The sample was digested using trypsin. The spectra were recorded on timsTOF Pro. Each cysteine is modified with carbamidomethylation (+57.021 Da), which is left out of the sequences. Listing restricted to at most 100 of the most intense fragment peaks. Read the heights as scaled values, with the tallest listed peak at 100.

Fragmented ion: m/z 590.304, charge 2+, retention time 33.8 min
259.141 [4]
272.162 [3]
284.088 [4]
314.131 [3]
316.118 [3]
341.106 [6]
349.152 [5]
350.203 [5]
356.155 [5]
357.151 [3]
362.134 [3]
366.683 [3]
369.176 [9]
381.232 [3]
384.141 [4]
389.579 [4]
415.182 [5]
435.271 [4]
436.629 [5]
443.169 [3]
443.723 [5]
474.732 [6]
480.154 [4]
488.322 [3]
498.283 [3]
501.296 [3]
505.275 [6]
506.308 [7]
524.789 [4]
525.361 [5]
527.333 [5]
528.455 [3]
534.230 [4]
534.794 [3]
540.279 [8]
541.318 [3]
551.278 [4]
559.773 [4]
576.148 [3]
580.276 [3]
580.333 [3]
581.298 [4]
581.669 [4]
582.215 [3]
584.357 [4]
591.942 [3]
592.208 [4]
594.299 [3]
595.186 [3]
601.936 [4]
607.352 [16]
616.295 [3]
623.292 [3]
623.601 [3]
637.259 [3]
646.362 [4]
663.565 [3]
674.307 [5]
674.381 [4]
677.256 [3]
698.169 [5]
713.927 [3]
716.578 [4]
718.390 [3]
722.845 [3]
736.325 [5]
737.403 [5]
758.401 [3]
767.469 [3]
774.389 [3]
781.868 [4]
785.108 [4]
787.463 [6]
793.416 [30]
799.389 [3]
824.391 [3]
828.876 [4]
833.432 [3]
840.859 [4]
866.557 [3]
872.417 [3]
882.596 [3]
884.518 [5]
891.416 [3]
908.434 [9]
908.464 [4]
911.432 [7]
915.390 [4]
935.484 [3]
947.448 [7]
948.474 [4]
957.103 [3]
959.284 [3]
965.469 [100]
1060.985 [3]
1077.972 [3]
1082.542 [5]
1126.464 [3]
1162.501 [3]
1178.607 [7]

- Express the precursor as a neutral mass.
  Mass (neutral) 1178.593 Da, computed as (m/z − 1.00728) × 2.

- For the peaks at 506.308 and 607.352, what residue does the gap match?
  The gap equals 101.044 and corresponds to threonine (T), which has a residue mass of 101.048.

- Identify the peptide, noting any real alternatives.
  TIGDGETAFLR (0.99)

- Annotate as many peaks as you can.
  272.162 -> b3, 369.176 -> b4-H2O, 435.271 -> y3, 474.732 -> y9-NH3++, 506.308 -> y4, 581.298 -> parent-H2O++, 607.352 -> y5, 674.307 -> b7, 718.390 -> y6-H2O, 793.416 -> y7, 891.416 -> y8-NH3, 908.434 -> y8, 947.448 -> y9-H2O, 965.469 -> y9